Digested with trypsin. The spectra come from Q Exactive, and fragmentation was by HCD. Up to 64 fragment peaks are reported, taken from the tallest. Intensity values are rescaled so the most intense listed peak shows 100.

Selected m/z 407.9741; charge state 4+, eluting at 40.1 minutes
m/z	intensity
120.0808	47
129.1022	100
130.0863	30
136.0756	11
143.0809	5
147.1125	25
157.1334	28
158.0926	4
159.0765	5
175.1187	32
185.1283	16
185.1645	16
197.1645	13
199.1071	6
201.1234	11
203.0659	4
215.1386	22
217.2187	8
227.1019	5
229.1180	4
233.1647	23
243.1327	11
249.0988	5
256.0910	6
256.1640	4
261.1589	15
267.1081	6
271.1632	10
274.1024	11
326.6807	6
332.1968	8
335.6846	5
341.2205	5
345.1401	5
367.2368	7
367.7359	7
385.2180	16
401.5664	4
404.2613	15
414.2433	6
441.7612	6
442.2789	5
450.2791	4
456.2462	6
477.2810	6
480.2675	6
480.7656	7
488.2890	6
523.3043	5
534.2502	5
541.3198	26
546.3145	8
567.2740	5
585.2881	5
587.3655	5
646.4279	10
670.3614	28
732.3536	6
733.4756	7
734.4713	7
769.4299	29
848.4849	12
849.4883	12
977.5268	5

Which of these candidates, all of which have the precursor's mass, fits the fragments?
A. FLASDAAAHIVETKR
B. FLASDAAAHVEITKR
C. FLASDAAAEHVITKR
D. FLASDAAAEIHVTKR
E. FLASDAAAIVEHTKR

E
Matches among the b and y ions: 7 for A, 7 for B, 7 for C, 7 for D and 13 for E.

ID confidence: high
Interpreted peaks:
m/z 120.0808: F immonium
m/z 158.0926: y1-NH3+
m/z 175.1187: y1+
m/z 233.1647: a2+
m/z 256.0910: int. ASD-H2O
m/z 256.1640: int. AAI
m/z 261.1589: b2+
m/z 271.1632: y4++
m/z 274.1024: int. ASD
m/z 326.6807: y5-H2O++
m/z 332.1968: b3+
m/z 335.6846: y5++
m/z 345.1401: int. ASDA
m/z 385.2180: y6++
m/z 404.2613: y3+
m/z 441.7612: y7++
m/z 477.2810: y8++
m/z 523.3043: y4-H2O+
m/z 534.2502: b5+
m/z 541.3198: y4+
m/z 670.3614: y5+
m/z 769.4299: y6+